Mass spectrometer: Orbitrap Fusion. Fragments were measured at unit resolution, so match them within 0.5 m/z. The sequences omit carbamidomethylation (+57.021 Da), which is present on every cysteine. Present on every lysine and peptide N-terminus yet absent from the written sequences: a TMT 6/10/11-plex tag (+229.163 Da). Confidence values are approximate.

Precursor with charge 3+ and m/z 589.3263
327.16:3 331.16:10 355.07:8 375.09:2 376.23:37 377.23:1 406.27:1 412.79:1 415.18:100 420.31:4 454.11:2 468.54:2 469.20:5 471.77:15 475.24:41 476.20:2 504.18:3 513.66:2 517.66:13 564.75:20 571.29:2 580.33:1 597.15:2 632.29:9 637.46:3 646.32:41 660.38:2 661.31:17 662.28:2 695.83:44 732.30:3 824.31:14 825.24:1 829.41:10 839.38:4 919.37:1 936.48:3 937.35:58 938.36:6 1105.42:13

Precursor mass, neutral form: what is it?
1764.957 Da; that is (m/z − 1.00728) times 3.

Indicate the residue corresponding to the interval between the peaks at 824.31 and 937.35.
The gap amounts to 113.04; the matching residue is leucine or isoleucine (L/I) at residue mass 113.08.

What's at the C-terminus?
It is lysine (K).

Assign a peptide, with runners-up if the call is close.
GAGS[Phospho]LELPAWVK (99%)

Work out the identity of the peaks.
  415.18 b3
  937.35 b7
  695.83 b11^2
  646.32 b10^2
  475.24 y2
  376.23 y1
  661.31 y3
  471.77 y6^2
  824.31 b6
  1105.42 b9
  517.66 b8^2
  829.41 y5
  331.16 y3^2
  938.36 b7 M+1
  839.38 b7-98
  420.31 b7-98^2
  732.30 y4
  504.18 b9-98^2
  936.48 b8-98
  637.46 b10-18^2
  476.20 y2 M+1
  662.28 y3 M+1
  377.23 y1 M+1
  825.24 b6 M+1

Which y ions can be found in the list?
y1, y2, y3, y4, y5 and y6.

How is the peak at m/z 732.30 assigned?
m/z 732.30 is due to y4, that is, the last 4 residues (AWVK), charge 1+.

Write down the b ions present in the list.
b3, b6, b7, b8, b9, b10 and b11.

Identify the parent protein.
Paralemmin-3 (PALM3, A6NDB9), residues 257 to 268.